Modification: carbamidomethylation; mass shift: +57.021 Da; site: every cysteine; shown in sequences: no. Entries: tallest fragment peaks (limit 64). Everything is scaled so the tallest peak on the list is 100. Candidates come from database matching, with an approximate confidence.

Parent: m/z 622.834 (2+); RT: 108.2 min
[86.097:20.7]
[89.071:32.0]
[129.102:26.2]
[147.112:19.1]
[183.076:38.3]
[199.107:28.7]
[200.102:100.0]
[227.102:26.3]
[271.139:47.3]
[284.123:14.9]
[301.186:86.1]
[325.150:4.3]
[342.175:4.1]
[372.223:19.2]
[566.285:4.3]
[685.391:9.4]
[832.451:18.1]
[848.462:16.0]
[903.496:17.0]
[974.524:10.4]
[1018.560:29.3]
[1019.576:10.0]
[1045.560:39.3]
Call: AQAAAFAEIAPGK, probability 0.99
Theoretical neutral mass: 1243.6561 Da
Intensity explained: 74%
Cleavages seen: 8 of 12
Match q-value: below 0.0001
Source protein: Xaa-Pro aminopeptidase (pepP, Q88CI1)
Organism: Pseudomonas putida
Residues the ladder does not order: A1-Q2, A7-I9, P11-G12
Annotation: 147.112 -> y1, 301.186 -> y3, 372.223 -> y4, 685.391 -> y7, 832.451 -> y8, 903.496 -> y9, 974.524 -> y10, 1045.560 -> y11, 200.102 -> b2, 271.139 -> b3, 342.175 -> b4, 129.102 -> y1-H2O, 183.076 -> b2-NH3, 325.150 -> b4-NH3, 86.097 -> L/I immonium

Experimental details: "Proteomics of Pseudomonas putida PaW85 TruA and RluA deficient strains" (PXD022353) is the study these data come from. The origin of the sample is Pseudomonas putida KT2440. The sample: strain: PaW85 (KT2440 isogenic); material: whole cells; genotype: wild type; medium: M9 glucose + casamino acids; time: mid-log phase. Digestion protease: trypsin. The instrument was LTQ Orbitrap XL.